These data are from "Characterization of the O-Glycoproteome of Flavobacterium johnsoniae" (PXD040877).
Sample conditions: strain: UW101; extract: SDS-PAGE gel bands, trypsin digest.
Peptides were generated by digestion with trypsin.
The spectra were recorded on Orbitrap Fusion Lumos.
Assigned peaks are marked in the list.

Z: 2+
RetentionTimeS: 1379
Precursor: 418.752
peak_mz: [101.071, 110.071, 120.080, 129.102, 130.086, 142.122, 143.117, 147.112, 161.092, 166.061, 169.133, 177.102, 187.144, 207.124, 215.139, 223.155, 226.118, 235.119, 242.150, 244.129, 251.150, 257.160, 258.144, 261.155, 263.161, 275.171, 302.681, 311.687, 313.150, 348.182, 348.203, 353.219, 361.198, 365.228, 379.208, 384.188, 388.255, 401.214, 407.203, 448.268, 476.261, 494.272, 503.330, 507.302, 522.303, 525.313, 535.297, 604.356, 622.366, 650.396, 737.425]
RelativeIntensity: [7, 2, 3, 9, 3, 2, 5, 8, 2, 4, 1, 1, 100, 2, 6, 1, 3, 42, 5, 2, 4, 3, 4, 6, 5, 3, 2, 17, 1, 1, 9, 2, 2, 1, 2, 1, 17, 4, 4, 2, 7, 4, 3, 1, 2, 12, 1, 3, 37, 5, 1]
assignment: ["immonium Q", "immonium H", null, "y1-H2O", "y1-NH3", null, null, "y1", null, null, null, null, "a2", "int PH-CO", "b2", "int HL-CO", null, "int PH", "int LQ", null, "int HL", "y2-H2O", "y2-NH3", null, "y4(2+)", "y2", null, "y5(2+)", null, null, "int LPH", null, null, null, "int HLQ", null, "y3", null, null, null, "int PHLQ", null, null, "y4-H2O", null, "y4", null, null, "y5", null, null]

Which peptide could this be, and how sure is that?
1. TLPHLQK [very strong, 99%]